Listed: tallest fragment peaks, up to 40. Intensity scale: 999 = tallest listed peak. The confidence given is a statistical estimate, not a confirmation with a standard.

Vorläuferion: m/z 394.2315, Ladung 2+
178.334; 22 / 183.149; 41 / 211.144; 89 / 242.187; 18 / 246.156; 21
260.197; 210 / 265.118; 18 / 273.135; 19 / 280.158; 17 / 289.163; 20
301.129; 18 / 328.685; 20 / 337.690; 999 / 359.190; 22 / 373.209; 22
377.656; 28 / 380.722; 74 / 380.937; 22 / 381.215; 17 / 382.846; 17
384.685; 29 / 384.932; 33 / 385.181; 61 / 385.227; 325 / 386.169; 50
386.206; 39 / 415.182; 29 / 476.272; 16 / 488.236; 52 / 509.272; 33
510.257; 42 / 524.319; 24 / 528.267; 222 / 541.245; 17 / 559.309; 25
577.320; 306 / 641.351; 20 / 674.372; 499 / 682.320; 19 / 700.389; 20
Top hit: IPTSEIK, 95%
Chemical formula: C35H62N8O12; Error: -0.3 ppm; Backbone bonds with an ion: 5 of 6; From protein: UPF0457 protein SAV2173 (SAV2173, Q931G8)
Peak labels:
183.149 a2
211.144 b2
242.187 y2-H2O
260.197 y2
280.158 y5-H2O^2
289.163 y5^2
328.685 y6-H2O^2
337.690 y6^2
381.215 b4-H2O
385.227 precursor-H2O^2
415.182 PTSE internal
476.272 y4
510.257 b5-H2O
528.267 b5
559.309 y5-H2O
577.320 y5
641.351 b6
674.372 y6

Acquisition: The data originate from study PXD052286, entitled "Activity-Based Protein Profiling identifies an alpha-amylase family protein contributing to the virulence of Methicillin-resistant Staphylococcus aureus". The origin of the sample is Staphylococcus aureus. Sample details: strain: USA300 JE2; material: cells; medium: tryptic soy agar with 100 mM MgCl2; time: 24 h growth; extract: streptavidin enrichment of probe-labelled proteins. Enzyme: trypsin. Instrument = LTQ Orbitrap; fragmentation = CID.